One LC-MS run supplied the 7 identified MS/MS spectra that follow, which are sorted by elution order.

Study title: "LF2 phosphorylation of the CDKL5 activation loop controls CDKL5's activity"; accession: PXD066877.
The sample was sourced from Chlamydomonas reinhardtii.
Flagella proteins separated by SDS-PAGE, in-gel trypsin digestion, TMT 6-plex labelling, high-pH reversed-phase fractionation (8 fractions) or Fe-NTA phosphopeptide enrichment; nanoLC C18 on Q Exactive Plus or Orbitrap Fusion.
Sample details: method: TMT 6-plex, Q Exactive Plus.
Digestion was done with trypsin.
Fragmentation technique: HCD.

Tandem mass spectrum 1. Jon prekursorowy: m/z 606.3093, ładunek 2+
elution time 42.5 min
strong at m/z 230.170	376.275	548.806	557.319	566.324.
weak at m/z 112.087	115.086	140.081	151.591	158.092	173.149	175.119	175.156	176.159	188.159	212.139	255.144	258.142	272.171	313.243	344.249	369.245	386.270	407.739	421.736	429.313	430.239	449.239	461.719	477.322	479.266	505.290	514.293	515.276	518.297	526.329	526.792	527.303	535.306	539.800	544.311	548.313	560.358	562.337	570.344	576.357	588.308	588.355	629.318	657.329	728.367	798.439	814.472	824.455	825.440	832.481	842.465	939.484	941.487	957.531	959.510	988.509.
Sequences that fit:
1. (+229.16)-RAS(+79.97)GTGTPR - fairly confident
Peak annotations:
| m/z | ion |
|---|---|
| 175.119 | y1 |
| 272.171 | y2 |
| 430.239 | y4 |
| 588.308 | y6 |
| 386.270 | b1 |
| 158.092 | y1-NH3 |
| 255.144 | y2-NH3 |
| 657.329 | y7-H3PO4 |
| 728.367 | y8-H3PO4 |
| 526.329 | b3-H3PO4 |
| 842.465 | b7-H3PO4 |
| 421.736 | b7-H3PO4 2+ |
| 461.719 | b7-H2O 2+ |
| 429.313 | a2 |
| 557.319 | prec-H3PO4 2+ |
| 112.087 | immonium R-NH3 |
| 230.170 | tag ion |

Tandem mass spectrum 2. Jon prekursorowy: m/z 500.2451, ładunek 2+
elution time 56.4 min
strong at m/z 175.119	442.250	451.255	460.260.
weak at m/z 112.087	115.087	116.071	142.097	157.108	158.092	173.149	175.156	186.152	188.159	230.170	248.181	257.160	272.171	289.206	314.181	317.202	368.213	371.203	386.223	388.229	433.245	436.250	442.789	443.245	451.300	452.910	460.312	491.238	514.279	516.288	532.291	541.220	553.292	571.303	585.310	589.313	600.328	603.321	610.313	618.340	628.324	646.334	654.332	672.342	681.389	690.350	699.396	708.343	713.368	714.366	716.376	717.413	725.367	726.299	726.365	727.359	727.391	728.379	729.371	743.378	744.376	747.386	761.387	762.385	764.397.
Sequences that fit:
1. (+229.16)-SS(+79.97)GAGGVR - fairly confident
2. (+229.16)-S(+79.97)SGAGGVR - doubtful
Peak annotations, assuming the first:
| m/z | ion |
|---|---|
| 175.119 | y1 |
| 388.229 | y4 |
| 516.288 | y6 |
| 317.202 | b1 |
| 541.220 | b3 |
| 726.299 | b6 |
| 157.108 | y1-H2O |
| 158.092 | y1-NH3 |
| 257.160 | y2-NH3 |
| 314.181 | y3-NH3 |
| 371.203 | y4-NH3 |
| 585.310 | y7-H3PO4 |
| 386.223 | b2-H3PO4 |
| 443.245 | b3-H3PO4 |
| 514.279 | b4-H3PO4 |
| 571.303 | b5-H3PO4 |
| 628.324 | b6-H3PO4 |
| 727.391 | b7-H3PO4 |
| 289.206 | a1 |
| 451.255 | prec-H3PO4 2+ |
| 491.238 | prec-H2O 2+ |
| 112.087 | immonium R-NH3 |
| 230.170 | tag ion |

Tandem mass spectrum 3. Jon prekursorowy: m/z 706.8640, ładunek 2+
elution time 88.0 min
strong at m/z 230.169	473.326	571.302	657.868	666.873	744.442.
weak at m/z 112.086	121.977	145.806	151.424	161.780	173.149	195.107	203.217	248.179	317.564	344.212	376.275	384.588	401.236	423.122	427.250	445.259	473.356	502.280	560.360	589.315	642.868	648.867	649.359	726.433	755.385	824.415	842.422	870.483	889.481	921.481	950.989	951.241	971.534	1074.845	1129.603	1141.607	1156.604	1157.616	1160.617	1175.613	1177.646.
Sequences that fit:
1. (+229.16)-NTGS(+79.97)PSSPK(+229.16) - fairly confident
2. (+229.16)-NTGSPS(+79.97)SPK(+229.16) - doubtful
Peak annotations, assuming the first:
| m/z | ion |
|---|---|
| 376.275 | y1 |
| 473.326 | y2 |
| 560.360 | y3 |
| 744.442 | y5 |
| 344.212 | b1 |
| 445.259 | b2 |
| 502.280 | b3 |
| 726.433 | y5-H2O |
| 870.483 | y7-H3PO4 |
| 971.534 | y8-H3PO4 |
| 427.250 | b2-H2O |
| 571.302 | b4-H3PO4 |
| 755.385 | b6-H3PO4 |
| 842.422 | b7-H3PO4 |
| 657.868 | prec-H3PO4 2+ |
| 423.122 | internal TGS(+79.97)P |
| 230.169 | tag ion |

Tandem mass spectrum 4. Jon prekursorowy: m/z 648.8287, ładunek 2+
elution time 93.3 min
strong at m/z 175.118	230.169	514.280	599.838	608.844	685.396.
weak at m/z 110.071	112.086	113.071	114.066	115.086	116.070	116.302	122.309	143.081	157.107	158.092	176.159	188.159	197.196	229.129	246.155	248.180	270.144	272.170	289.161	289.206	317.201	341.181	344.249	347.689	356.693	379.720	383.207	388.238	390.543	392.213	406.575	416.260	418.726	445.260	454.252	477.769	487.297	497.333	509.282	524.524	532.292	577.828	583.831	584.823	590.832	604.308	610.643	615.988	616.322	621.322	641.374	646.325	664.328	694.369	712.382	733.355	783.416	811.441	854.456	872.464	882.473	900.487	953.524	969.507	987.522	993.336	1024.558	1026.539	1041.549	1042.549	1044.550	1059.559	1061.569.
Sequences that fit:
1. (+229.16)-SAGS(+79.97)PTAAVAR - confident
Peak annotations:
| m/z | ion |
|---|---|
| 175.118 | y1 |
| 246.155 | y2 |
| 416.260 | y4 |
| 487.297 | y5 |
| 685.396 | y7 |
| 317.201 | b1 |
| 388.238 | b2 |
| 445.260 | b3 |
| 157.107 | y1-H2O |
| 158.092 | y1-NH3 |
| 229.129 | y2-NH3 |
| 811.441 | y9-H3PO4 |
| 882.473 | y10-H3PO4 |
| 514.280 | b4-H3PO4 |
| 712.382 | b6-H3PO4 |
| 783.416 | b7-H3PO4 |
| 854.456 | b8-H3PO4 |
| 953.524 | b9-H3PO4 |
| 1024.558 | b10-H3PO4 |
| 289.206 | a1 |
| 599.838 | prec-H3PO4 2+ |
| 115.086 | internal AA-CO |
| 143.081 | internal AA |
| 270.144 | internal PTA |
| 341.181 | internal PTAA |
| 112.086 | immonium R-NH3 |
| 230.169 | tag ion |

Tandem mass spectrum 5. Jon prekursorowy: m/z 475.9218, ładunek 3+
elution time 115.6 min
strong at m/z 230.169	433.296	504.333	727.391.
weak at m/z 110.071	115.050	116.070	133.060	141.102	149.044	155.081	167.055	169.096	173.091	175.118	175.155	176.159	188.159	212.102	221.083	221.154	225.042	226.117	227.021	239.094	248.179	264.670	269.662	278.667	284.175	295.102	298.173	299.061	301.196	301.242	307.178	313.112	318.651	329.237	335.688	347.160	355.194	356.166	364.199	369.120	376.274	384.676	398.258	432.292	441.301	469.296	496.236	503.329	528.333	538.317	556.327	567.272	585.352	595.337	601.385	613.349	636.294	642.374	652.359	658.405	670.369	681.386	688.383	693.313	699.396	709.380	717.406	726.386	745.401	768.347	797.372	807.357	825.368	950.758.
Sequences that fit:
1. (+229.16)-VS(+79.97)ASGGGPAGK(+229.16) - confident
Peak annotations:
| m/z | ion |
|---|---|
| 376.274 | y1 |
| 433.296 | y2 |
| 504.333 | y3 |
| 601.385 | y4 |
| 301.196 | y4 2+ |
| 658.405 | y5 |
| 329.237 | b1 |
| 496.236 | b2 |
| 567.272 | b3 |
| 768.347 | b6 |
| 825.368 | b7 |
| 398.258 | b2-H3PO4 |
| 469.296 | b3-H3PO4 |
| 556.327 | b4-H3PO4 |
| 636.294 | b4-H2O |
| 613.349 | b5-H3PO4 |
| 693.313 | b5-H2O |
| 670.369 | b6-H3PO4 |
| 727.391 | b7-H3PO4 |
| 807.357 | b7-H2O |
| 301.242 | a1 |
| 797.372 | a7 |
| 115.050 | internal GG |
| 141.102 | internal PA-CO |
| 155.081 | internal GP |
| 169.096 | internal PA |
| 212.102 | internal GGP |
| 226.117 | internal GPA |
| 230.169 | tag ion |

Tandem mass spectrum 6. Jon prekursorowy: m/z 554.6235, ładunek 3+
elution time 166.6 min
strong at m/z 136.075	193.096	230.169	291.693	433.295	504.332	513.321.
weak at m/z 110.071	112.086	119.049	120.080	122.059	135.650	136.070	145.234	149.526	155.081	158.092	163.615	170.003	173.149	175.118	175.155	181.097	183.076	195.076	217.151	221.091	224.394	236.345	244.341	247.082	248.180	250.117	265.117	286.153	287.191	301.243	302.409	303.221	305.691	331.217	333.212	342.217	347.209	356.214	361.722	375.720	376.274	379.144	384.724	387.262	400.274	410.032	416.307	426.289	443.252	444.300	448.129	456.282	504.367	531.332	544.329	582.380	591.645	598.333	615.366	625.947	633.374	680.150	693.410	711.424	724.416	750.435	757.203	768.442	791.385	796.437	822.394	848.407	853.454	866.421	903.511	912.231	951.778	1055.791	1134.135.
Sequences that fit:
1. (+229.16)-TLS(+79.97)PTGYEAGK(+229.16) - confident
Peak annotations:
| m/z | ion |
|---|---|
| 376.274 | y1 |
| 433.295 | y2 |
| 217.151 | y2 2+ |
| 504.332 | y3 |
| 633.374 | y4 |
| 796.437 | y5 |
| 853.454 | y6 |
| 331.217 | b1 |
| 444.300 | b2 |
| 866.421 | b6 |
| 615.366 | y4-H2O |
| 426.289 | b2-H2O |
| 513.321 | b3-H3PO4 |
| 711.424 | b5-H3PO4 |
| 791.385 | b5-H2O |
| 768.442 | b6-H3PO4 |
| 848.407 | b6-H2O |
| 303.221 | a1 |
| 416.307 | a2 |
| 193.096 | internal GY-CO |
| 221.091 | internal GY |
| 136.075 | immonium Y |
| 230.169 | tag ion |

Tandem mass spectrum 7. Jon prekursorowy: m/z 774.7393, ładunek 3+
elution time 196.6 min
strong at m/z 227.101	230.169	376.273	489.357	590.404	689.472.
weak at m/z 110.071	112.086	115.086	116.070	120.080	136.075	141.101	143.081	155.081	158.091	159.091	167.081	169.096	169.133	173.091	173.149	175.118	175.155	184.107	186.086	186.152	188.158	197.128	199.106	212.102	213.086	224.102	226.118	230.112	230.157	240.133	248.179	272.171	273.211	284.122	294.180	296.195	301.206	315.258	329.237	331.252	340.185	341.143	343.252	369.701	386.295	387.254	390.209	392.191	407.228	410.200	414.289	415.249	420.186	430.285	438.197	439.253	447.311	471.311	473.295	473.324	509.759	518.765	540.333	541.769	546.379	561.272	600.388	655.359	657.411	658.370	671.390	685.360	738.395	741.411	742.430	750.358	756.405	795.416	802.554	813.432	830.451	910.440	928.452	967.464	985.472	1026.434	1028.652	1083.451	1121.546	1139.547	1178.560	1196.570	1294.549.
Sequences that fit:
1. (+229.16)-ALGS(+79.97)DTGDGPGGPELVTIK(+229.16) - fairly confident
2. (+229.16)-ALGSDT(+79.97)GDGPGGPELVTIK(+229.16) - doubtful
Peak annotations, assuming the first:
| m/z | ion |
|---|---|
| 376.273 | y1 |
| 489.357 | y2 |
| 590.404 | y3 |
| 689.472 | y4 |
| 802.554 | y5 |
| 1028.652 | y7 |
| 301.206 | b1 |
| 414.289 | b2 |
| 471.311 | b3 |
| 1026.434 | b8 |
| 1083.451 | b9 |
| 1294.549 | b12 |
| 540.333 | b4-H3PO4 |
| 655.359 | b5-H3PO4 |
| 756.405 | b6-H3PO4 |
| 813.432 | b7-H3PO4 |
| 928.452 | b8-H3PO4 |
| 985.472 | b9-H3PO4 |
| 1139.547 | b11-H3PO4 |
| 1196.570 | b12-H3PO4 |
| 273.211 | a1 |
| 386.295 | a2 |
| 155.081 | internal GP |
| 199.106 | internal PE-CO |
| 212.102 | internal GPG |
| 227.101 | internal PE |
| 284.122 | internal GPE |
| 340.185 | internal PEL |
| 341.143 | internal GGPE |
| 438.197 | internal PGGPE |
| 439.253 | internal PELV |
| 230.169 | tag ion |